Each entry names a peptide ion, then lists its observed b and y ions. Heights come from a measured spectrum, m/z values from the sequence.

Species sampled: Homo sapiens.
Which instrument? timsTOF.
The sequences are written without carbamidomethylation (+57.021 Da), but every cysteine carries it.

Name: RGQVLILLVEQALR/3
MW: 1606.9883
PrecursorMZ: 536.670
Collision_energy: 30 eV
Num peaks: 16
334.2161 22 b6++
342.1884 30 b3
359.2401 59 y3
441.2568 43 b4
487.2987 64 y4
496.8344 36 b9++
554.3409 45 b5
616.3413 50 y5
667.4250 72 b6
715.4097 100 y6
780.5090 60 b7
828.4938 55 y7
893.5931 45 b8
941.5778 29 y8
992.6615 23 b9
1054.6619 19 y9

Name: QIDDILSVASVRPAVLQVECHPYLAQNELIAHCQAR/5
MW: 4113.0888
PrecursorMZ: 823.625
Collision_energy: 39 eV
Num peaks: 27
357.1768 36 b3
371.6743 82 y6++
428.2163 100 y7++
472.2038 38 b4
484.7584 66 y8++
534.2453 82 y4
585.2878 45 b5
670.3304 70 y11++
671.3042 42 y5
698.3719 30 b6
742.3413 24 y6
762.3910 24 y13++
785.4039 28 b7
839.4803 18 b16++
843.9227 48 y14++
855.4254 97 y7
884.4724 39 b8
892.4490 87 y15++
955.5095 16 b9
960.9785 37 y16++
968.5095 36 y8
1017.5651 58 b19++
1097.5520 16 y9
1097.5804 55 b20++
1211.5950 36 y10
1219.0786 24 y20++
1360.6735 17 y23++

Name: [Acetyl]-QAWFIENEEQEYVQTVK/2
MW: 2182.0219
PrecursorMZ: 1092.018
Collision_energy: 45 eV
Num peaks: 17
347.2289 48 y3
428.1928 100 b3
475.2875 64 y4
574.3559 82 y5
575.2612 47 b4
688.3453 67 b5
737.4192 62 y6
817.3879 43 b6
931.4308 30 b7
994.5204 67 y8
1060.4734 35 b8
1123.5630 32 y9
1317.5746 28 b10
1366.6486 83 y11
1446.6172 31 b11
1495.6910 21 y12
1608.7751 28 y13

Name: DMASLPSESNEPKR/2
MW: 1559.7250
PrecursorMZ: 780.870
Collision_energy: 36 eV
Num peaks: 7
318.1118 48 b3
405.1439 65 b4
730.3842 100 y6
946.4589 51 y8
1043.5116 87 y9
1161.4729 44 b11
1386.6206 36 b13

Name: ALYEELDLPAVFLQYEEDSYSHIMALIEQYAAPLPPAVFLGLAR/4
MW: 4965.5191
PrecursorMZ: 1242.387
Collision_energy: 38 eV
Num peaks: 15
416.2616 24 y4
520.8162 100 y10++
529.3456 30 y5
606.2770 24 b5
625.8846 70 y12++
676.4141 28 y6
834.3880 28 b7
947.4720 24 b8
1040.6251 20 y10
1115.5619 15 b10
1214.6304 28 b11
1250.7620 27 y12
1321.7991 21 y13
1392.8362 21 y14
1577.7701 23 b27++

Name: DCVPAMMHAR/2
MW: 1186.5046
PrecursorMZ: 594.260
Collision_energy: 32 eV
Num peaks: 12
276.0649 29 b2
375.1333 15 b3
383.2150 7 y3
472.1860 10 b4
514.2555 11 y4
543.2231 15 b5
645.2960 19 y5
716.3331 9 y6
805.3041 7 b7
813.3858 100 y7
912.4542 13 y8
942.3630 5 b8

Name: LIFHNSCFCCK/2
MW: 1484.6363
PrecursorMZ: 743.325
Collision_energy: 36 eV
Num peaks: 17
227.1754 75 b2
307.1435 62 y2
374.2438 54 b3
467.1741 84 y3
511.3027 42 b4
614.2425 66 y4
625.3456 34 b5
712.3777 36 b6
774.2732 100 y5
861.3052 29 y6
872.4083 67 b7
975.3481 46 y7
1019.4767 18 b8
1112.4070 41 y8
1179.5074 38 b9
1259.4755 46 y9
1339.5381 34 b10

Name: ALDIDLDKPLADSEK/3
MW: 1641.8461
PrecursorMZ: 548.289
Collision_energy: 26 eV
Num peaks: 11
300.1554 57 b3
363.1874 51 y3
413.2395 30 b4
491.2662 42 b9++
615.8143 100 y11++
672.3563 61 y12++
729.8698 64 y13++
759.3883 25 y7
786.4118 40 y14++
981.5251 36 b9
1002.5102 22 y9

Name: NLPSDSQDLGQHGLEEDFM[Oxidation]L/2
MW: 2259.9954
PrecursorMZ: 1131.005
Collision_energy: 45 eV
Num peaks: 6
325.1870 91 b3
541.2327 69 y4
670.2753 91 y5
799.3179 100 y6
857.3635 82 b8
969.4234 40 y8

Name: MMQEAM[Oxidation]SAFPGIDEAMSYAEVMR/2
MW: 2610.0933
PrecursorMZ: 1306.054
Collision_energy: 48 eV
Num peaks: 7
605.3076 69 y5
738.2619 52 b6
768.3709 100 y6
855.4029 43 y7
896.3311 85 b8
1043.3995 70 b9
1301.5500 44 y11

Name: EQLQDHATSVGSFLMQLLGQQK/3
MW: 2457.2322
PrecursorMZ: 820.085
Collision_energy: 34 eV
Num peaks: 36
275.1714 24 y2
403.2299 26 y3
407.7427 46 y7++
460.2514 100 y4
462.2145 43 b8++
473.2629 42 y8++
529.8050 23 y9++
555.2647 18 b10++
573.3355 24 y5
583.7755 36 b11++
603.3392 30 y10++
627.2915 19 b12++
675.3659 38 y12++
686.4196 39 y6
700.8257 43 b13++
757.3677 52 b14++
814.4781 38 y7
822.3741 51 b7
822.8879 57 b15++
886.9172 39 b16++
922.9880 34 y17++
923.4218 26 b8
943.4593 42 b17++
945.5186 37 y8
1000.0013 36 b18++
1010.4537 30 b9
1028.5121 39 b19++
1058.6027 24 y9
1092.5414 33 b20++
1101.0728 25 y20++
1109.5222 10 b10
1166.5437 17 b11
1205.6711 11 y10
1349.7246 24 y12
1400.6440 26 b13
1644.7687 16 b15

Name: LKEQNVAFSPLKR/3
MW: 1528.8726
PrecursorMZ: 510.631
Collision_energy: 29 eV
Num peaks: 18
303.2139 15 y2
371.2289 29 b3
374.2292 57 y6++
409.7478 28 y7++
416.2980 29 y3
513.3508 20 y4
600.3828 54 y5
613.3304 21 b5
614.3402 27 b11++
644.8541 28 y11++
708.9016 27 y12++
712.3988 19 b6
747.4512 100 y6
783.4359 31 b7
818.4883 39 y7
917.5567 17 y8
930.5043 16 b8
1031.5996 27 y9

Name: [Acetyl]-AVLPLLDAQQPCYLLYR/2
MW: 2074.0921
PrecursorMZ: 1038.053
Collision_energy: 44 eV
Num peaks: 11
326.2074 100 b3
451.2664 91 y3
564.3504 35 y4
649.4283 28 b6
764.4553 36 b7
835.4924 84 b8
963.5510 26 b9
984.4971 38 y7
1091.6095 43 b10
1348.6930 45 b12
1426.6783 58 y11